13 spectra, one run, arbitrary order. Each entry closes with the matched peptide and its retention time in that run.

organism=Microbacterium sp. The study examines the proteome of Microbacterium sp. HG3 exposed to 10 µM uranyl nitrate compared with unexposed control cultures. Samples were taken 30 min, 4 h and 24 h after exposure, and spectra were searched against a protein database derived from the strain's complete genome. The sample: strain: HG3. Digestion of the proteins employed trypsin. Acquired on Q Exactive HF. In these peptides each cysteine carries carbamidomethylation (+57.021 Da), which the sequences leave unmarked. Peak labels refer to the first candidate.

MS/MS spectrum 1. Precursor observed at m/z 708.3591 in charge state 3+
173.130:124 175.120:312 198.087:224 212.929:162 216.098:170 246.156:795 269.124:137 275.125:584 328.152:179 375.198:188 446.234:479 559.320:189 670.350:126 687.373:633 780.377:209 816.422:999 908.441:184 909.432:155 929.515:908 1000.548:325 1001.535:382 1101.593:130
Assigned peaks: y1 at 175.120 | y2 at 246.156 | y3 at 375.198 | y4 at 446.234 | y5 at 559.320 | y6 at 687.373 | y7 at 816.422 | y8 at 929.515 | y9 at 1000.548 | y10 at 1101.593 | b2 at 275.125 | b7 at 780.377 | b9 at 908.441 | y6-NH3 at 670.350 | b3-H2O at 328.152 | int. NT-H2O at 198.087 | int. NT at 216.098
Top hit: HHATYVAGANTALEQLAEAR
ID confidence: very strong, 99%
RT: 51.6 min

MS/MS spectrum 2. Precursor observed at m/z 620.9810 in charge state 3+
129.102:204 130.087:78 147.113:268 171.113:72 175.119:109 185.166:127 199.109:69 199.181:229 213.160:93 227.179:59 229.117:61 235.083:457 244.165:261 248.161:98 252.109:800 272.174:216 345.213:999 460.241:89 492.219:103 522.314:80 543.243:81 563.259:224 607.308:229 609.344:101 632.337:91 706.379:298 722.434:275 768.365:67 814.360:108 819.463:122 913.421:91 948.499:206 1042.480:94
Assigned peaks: y1 at 147.113 | y2 at 248.161 | y3 at 345.213 | y4 at 460.241 | y5 at 607.308 | y6 at 706.379 | y7 at 819.463 | y8 at 948.499 | b2 at 252.109 | b5 at 543.243 | b8 at 814.360 | b9 at 913.421 | b10 at 1042.480 | y1-H2O at 129.102 | y1-NH3 at 130.087 | b2-NH3 at 235.083 | int. AV at 171.113 | int. IV-CO at 185.166 | int. PT at 199.109 | int. IV at 213.160 | int. VE at 229.117 | int. PGHAE at 492.219 | int. PGHAEA at 563.259
Top hit: NHPGHAEAVEIVFDPTK
ID confidence: very strong, 99%
RT: 40.9 min

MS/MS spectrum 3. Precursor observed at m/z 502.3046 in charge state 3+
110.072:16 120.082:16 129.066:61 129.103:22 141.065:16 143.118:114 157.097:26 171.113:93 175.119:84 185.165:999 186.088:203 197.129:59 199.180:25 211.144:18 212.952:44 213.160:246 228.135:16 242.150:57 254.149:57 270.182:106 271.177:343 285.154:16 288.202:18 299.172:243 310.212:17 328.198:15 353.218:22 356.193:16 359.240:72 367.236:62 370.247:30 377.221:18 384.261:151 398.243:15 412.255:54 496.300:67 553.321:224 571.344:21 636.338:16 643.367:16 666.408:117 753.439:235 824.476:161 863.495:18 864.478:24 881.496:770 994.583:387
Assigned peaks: y1 at 175.119 | y2 at 288.202 | y3 at 359.240 | y4 at 496.300 | y5 at 553.321 | y6 at 666.408 | y7 at 753.439 | y7++ at 377.221 | y8 at 824.476 | y9 at 881.496 | y10 at 994.583 | b2 at 213.160 | b3 at 270.182 | b5 at 398.243 | y2-NH3 at 271.177 | y9-NH3 at 864.478 | a2 at 185.165 | a5 at 370.247 | int. GA at 129.066 | int. VG-CO at 129.103 | int. GL-CO at 143.118 | int. VG at 157.097 | int. GL at 171.113 | int. GAG at 186.088 | int. VGA at 228.135 | int. AGL at 242.150 | int. VGAG at 285.154 | int. GAGL at 299.172 | Imm-H at 110.072
Top hit: IVGAGLLGASIGHALR
ID confidence: very strong, 99%
RT: 70.0 min

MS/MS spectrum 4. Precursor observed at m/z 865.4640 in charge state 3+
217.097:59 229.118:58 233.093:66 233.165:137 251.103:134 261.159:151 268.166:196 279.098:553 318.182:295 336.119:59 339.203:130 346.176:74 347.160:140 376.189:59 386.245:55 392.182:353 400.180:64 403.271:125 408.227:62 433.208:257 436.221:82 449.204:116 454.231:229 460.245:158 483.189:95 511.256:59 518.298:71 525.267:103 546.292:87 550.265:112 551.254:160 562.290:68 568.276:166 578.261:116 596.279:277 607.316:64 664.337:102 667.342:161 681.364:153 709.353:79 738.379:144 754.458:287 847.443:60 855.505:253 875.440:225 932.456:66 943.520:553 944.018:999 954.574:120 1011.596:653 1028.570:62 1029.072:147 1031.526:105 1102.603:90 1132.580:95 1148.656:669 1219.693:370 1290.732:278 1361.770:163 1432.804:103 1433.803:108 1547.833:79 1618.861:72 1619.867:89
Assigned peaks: y7 at 754.458 | y8 at 855.505 | y9 at 954.574 | y10 at 1011.596 | y11 at 1148.656 | y12 at 1219.693 | y13 at 1290.732 | y14 at 1361.770 | y15 at 1432.804 | y16 at 1547.833 | y17 at 1618.861 | y20++ at 943.520 | y22++ at 1028.570 | b2 at 279.098 | b3 at 392.182 | b5 at 596.279 | b6 at 709.353 | b5-H2O at 578.261 | a2 at 251.103 | a5 at 568.276 | a6 at 681.364 | int. DL at 229.118 | int. LF-CO at 233.165 | int. LF at 261.159 | int. GIP at 268.166 | int. LFG at 318.182 | int. GIPA at 339.203 | int. DLF at 376.189 | int. DLFG at 433.208 | int. PAVAD at 454.231 | int. PAVADA at 525.267 | y20++ 13C at 944.018 | y22++ 13C at 1029.072 | y15 13C at 1433.803 | y17 13C at 1619.867
Top hit: YDLFGIPAVADAAAAHGVTPAQAVLR
ID confidence: very strong, 99%
RT: 100.9 min

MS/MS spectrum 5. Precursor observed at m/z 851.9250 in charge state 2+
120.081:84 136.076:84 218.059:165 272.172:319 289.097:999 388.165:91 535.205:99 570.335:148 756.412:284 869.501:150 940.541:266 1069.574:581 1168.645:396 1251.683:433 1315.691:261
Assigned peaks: y2 at 272.172 | y6 at 570.335 | y7 at 756.412 | y8 at 869.501 | y9 at 940.541 | y10 at 1069.574 | y11 at 1168.645 | y12 at 1315.691 | b2 at 218.059 | b3 at 289.097 | b4 at 388.165 | b5 at 535.205 | y12-CH4SO at 1251.683
Top hit: CGAVM(ox)VEALWAAGVPR
ID confidence: very strong, 99%
RT: 83.5 min

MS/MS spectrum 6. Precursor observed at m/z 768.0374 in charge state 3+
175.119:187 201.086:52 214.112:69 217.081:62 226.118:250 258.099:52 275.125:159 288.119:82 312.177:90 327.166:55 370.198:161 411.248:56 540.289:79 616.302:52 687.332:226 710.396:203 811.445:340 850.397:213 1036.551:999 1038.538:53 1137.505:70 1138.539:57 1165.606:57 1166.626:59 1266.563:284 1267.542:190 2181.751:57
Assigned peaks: y1 at 175.119 | y2 at 312.177 | y3 at 411.248 | y4 at 540.289 | y6 at 710.396 | y7 at 811.445 | y9 at 1036.551 | y10 at 1165.606 | b2 at 275.125 | b6 at 616.302 | b7 at 687.332 | b8 at 850.397 | b11 at 1137.505 | b12 at 1266.563 | b3-H2O at 370.198 | b4-H2O++ at 214.112 | int. EA at 201.086 | int. SE at 217.081 | int. PQ at 226.118 | int. SEA at 288.119 | int. PQT at 327.166
Top hit: HHIGGNAYSEAEPQTGIEVHR
ID confidence: very strong, 99%
RT: 19.4 min

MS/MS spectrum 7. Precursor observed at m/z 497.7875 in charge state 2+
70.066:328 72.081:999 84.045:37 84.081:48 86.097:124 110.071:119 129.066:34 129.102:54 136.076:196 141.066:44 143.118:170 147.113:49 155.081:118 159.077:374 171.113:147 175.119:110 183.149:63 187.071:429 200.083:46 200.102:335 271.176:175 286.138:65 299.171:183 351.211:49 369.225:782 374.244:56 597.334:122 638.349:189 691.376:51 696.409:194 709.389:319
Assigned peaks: y1 at 175.119 | y3 at 369.225 | y5 at 597.334 | y6 at 696.409 | b2 at 129.066 | b3 at 200.102 | b4 at 299.171 | y3-H2O at 351.211 | a4 at 271.176 | int. AV-CO at 143.118 | int. AV at 171.113 | Imm-P at 70.066 | Imm-V at 72.081 | Imm-L/I at 86.097
Top hit: AGAVVLDPPR
ID confidence: very strong, 99%
RT: 32.5 min

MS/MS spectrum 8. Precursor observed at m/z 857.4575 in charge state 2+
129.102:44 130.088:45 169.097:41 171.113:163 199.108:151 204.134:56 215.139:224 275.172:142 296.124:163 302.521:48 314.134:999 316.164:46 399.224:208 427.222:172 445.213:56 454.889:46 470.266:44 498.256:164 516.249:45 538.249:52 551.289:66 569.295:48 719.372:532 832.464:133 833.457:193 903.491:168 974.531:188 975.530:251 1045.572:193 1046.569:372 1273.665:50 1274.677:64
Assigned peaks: y2 at 204.134 | y3 at 275.172 | y5 at 551.289 | y7 at 719.372 | y8 at 832.464 | y9 at 903.491 | y10 at 974.531 | y11 at 1045.572 | y13 at 1273.665 | y1-H2O at 129.102 | y1-NH3 at 130.088 | b5-H2O at 538.249 | a2 at 215.139 | int. PTD-H2O at 296.124 | int. PTD at 314.134 | int. PAF at 316.164 | int. LPTD at 427.222 | int. PTDIA at 498.256 | int. PAFEA at 516.249 | int. PTDIAA at 569.295 | y13 13C at 1274.677
Top hit: ELPTDIAAALPAFEAGK
ID confidence: very strong, 99%
RT: 100.5 min

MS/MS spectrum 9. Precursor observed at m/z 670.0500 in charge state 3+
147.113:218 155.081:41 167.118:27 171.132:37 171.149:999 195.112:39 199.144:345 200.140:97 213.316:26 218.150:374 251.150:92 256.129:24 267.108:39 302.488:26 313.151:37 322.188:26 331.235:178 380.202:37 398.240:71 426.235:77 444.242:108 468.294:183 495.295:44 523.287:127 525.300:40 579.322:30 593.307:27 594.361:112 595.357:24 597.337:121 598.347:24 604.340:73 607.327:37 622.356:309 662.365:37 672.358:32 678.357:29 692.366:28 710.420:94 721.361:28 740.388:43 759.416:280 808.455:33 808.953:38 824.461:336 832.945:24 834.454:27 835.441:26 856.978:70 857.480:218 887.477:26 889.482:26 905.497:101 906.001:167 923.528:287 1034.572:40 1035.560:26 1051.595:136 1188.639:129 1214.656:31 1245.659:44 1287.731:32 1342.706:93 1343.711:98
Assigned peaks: y1 at 147.113 | y2 at 218.150 | y3 at 331.235 | y4 at 468.294 | y5 at 597.337 | y6 at 710.420 | y7 at 824.461 | y8 at 923.528 | y9 at 1051.595 | y10 at 1188.639 | y11 at 1287.731 | y15++ at 808.455 | y16++ at 856.978 | y17++ at 905.497 | b2 at 199.144 | y2-H2O at 200.140 | y5-H2O at 579.322 | y9-NH3 at 1034.572 | b17-NH3++ at 887.477 | a2 at 171.149 | int. PG at 155.081 | int. PP-CO at 167.118 | int. PP at 195.112 | int. HL at 251.150 | int. PGT at 256.129 | int. EH at 267.108 | int. PGTG at 313.151 | int. HLA at 322.188 | int. PGTGI at 426.235 | int. PPGTGI at 523.287 | int. PGTGIV at 525.300 | y15++ 13C at 808.953 | y17++ 13C at 906.001
Top hit: VVPPGTGIVHQVNIEHLAK
ID confidence: very strong, 99%
RT: 48.3 min

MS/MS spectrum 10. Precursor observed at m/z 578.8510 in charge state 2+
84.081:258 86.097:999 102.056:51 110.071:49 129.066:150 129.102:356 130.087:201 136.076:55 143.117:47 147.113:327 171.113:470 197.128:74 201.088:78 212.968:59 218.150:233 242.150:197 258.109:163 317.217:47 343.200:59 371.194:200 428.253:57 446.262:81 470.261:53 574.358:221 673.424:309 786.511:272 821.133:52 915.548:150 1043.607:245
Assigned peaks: y1 at 147.113 | y2 at 218.150 | y3 at 317.217 | y4 at 446.262 | y5 at 574.358 | y6 at 673.424 | y7 at 786.511 | y8 at 915.548 | y10 at 1043.607 | b2 at 171.113 | b3 at 242.150 | b4 at 371.194 | y1-H2O at 129.102 | y1-NH3 at 130.087 | y4-H2O at 428.253 | a2 at 143.117 | a4 at 343.200 | int. GA at 129.066 | int. AE at 201.088 | int. GAE at 258.109 | Imm-K-NH3 at 84.081 | Imm-L/I at 86.097 | Imm-E at 102.056
Top hit: IGAELVKEVAK
ID confidence: very strong, 99%
RT: 34.2 min

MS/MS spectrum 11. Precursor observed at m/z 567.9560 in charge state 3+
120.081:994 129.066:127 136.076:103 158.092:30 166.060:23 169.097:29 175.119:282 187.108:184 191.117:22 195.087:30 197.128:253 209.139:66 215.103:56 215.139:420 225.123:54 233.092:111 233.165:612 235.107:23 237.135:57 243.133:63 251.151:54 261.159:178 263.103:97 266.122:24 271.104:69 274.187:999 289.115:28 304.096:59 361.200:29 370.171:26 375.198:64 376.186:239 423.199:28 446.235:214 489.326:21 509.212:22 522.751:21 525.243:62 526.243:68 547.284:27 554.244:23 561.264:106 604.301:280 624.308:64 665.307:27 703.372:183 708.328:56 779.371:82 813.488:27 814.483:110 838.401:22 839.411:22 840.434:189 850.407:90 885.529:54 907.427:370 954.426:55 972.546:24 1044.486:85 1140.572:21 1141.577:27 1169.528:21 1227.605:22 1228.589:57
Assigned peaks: y1 at 175.119 | y2 at 274.187 | y5 at 547.284 | y6 at 604.301 | y7 at 703.372 | y8 at 840.434 | y12 at 1140.572 | y13 at 1227.605 | b2 at 261.159 | b3 at 376.186 | y1-NH3 at 158.092 | a2 at 233.165 | int. VS-H2O at 169.097 | int. VS at 187.108 | int. VH-CO at 209.139 | int. DV at 215.103 | int. FD-CO at 235.107 | int. VH at 237.135 | int. FD at 263.103 | int. SGGS at 289.115 | Imm-F at 120.081 | y12 13C at 1141.577
Top hit: LFDVSGGSVHVGGTDVR
ID confidence: very strong, 98%
Probable co-eluting peptide: EIMGDIHGAAFDAAER/3 at m/z 568.27, with b2 at 243.133 | y3 at 375.198 | y4 at 446.235 | y5 at 561.264 | y6 at 708.328 | y7 at 779.371 | y8 at 850.407 | y9 at 907.427 | y10 at 1044.486
RT: 52.1 min

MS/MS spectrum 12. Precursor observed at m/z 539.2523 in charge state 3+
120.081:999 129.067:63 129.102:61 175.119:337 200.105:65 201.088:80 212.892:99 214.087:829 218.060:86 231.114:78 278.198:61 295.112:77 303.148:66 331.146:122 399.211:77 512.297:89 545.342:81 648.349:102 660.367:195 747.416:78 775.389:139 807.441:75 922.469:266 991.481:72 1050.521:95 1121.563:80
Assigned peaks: y1 at 175.119 | y4 at 545.342 | y5 at 660.367 | y6 at 807.441 | y7 at 922.469 | y9 at 1050.521 | y10 at 1121.563 | b2 at 295.112 | b2-CH4SO at 231.114 | int. AG at 129.067 | int. AAG at 200.105 | int. EA at 201.088 | Imm-F at 120.081
Top hit: FM(ox)EAAGADFDELKR
ID confidence: very strong, 99%
RT: 42.1 min

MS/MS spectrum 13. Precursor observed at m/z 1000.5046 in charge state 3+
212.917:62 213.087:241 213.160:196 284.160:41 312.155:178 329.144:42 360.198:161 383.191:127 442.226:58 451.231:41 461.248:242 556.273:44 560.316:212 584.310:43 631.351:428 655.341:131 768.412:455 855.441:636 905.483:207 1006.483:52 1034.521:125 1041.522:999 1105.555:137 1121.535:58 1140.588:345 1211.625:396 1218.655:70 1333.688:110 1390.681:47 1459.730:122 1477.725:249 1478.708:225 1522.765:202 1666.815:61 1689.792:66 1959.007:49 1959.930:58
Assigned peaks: y4 at 360.198 | y5 at 461.248 | y6 at 560.316 | y7 at 631.351 | y9 at 855.441 | y10 at 1041.522 | y11 at 1140.588 | y12 at 1211.625 | y15 at 1522.765 | y17 at 1666.815 | b2 at 213.160 | b5 at 442.226 | b7 at 584.310 | b8 at 655.341 | b9 at 768.412 | b10 at 905.483 | b11 at 1034.521 | b12 at 1105.555 | b13 at 1218.655 | b14 at 1333.688 | b15 at 1390.681 | b16 at 1477.725 | b18 at 1689.792 | b21 at 1959.007 | b16-H2O at 1459.730 | int. PD at 213.087 | int. PDV at 312.155 | int. VGGD at 329.144 | int. PDVA at 383.191 | int. ALHE at 451.231
Top hit: LVGGDAAALHEALDGSPDVAVWSHAVTGAGR
ID confidence: very strong, 99%
RT: 84.0 min